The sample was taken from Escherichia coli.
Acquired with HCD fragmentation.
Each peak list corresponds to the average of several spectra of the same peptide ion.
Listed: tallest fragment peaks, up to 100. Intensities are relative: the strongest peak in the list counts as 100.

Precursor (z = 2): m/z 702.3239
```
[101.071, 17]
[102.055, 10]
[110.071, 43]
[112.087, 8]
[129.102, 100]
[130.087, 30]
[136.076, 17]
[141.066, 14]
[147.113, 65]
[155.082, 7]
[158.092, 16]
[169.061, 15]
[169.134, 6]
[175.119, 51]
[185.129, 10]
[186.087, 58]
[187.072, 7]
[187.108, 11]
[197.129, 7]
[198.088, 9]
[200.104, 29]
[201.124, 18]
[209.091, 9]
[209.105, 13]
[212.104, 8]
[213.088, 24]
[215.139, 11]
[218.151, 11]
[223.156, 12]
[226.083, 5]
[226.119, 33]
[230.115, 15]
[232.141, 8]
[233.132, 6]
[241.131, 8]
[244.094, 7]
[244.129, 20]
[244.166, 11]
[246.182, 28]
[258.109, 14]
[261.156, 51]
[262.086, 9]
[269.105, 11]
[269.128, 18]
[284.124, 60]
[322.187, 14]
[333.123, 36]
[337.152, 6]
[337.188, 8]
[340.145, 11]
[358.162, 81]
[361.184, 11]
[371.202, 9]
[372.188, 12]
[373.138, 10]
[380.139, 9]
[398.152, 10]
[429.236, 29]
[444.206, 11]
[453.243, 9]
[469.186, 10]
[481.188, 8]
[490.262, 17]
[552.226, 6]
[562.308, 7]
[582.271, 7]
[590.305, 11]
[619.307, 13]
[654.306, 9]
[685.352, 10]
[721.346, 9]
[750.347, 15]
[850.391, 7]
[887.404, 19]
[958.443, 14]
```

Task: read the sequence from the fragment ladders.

A precursor at m/z 702.3239 with charge 2+ means a neutral mass of 1402.633 Da.

y series, read from the C-terminus, beginning at water plus a proton (19.018):
y1 147.113: +128.095 = K
y2 261.156: +114.043 = N
y4 490.262: +229.106 = maybe Q + T; order not shown
y5 619.307: +129.045 = E
y6 750.347: +131.040 = M
y7 887.404: +137.057 = H
y8 958.443: +71.039 = A
The last y ion falls 445.20 short of MH+, which corresponds to an unread stretch

b ladder as read from the N-terminus, with a proton (1.007) as the base:
b2 186.087: +185.080 = maybe A + N, or G + Q; order not shown
b3 333.123: +147.036 = M(+15.99)
b(n) 654.306: +321.183 = an unread stretch

From b 333.123, y 958.443 and the neutral mass: 113.08 = L/I

Sequence with mass gaps: (185.080 Da)M[Oxidation]LAHME(229.106 Da)NK. Mass does not tell L from I, so L stands for either.

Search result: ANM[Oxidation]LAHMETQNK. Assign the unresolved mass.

The gap of 185.080 is AN, calculated 185.080.
The gap of 229.106 is TQ, calculated 229.106.
Its calculated mass is 1402.633 Da, and the precursor gives 1402.633.

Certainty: confident, 99%
Explained peaks:
147.113,y1
261.156,y2
490.262,y4
619.307,y5
750.347,y6
887.404,y7
444.206,y7^2
958.443,y8
186.087,b2
333.123,b3
654.306,b6
129.102,y1-H2O
130.087,y1-NH3
244.129,y2-NH3
371.202,y3-H2O
372.188,y3-NH3
169.061,b2-NH3
269.128,b3-CH4SO
453.243,b5-CH4SO
590.305,b6-CH4SO
721.346,b7-CH4SO
850.391,b8-CH4SO
158.092,a2
322.187,int(LAH)
340.145,int(AHM)
380.139,int(HME-H2O)
398.152,int(HME)
469.186,int(AHME)
101.071,immonium Q
102.055,immonium E
110.071,immonium H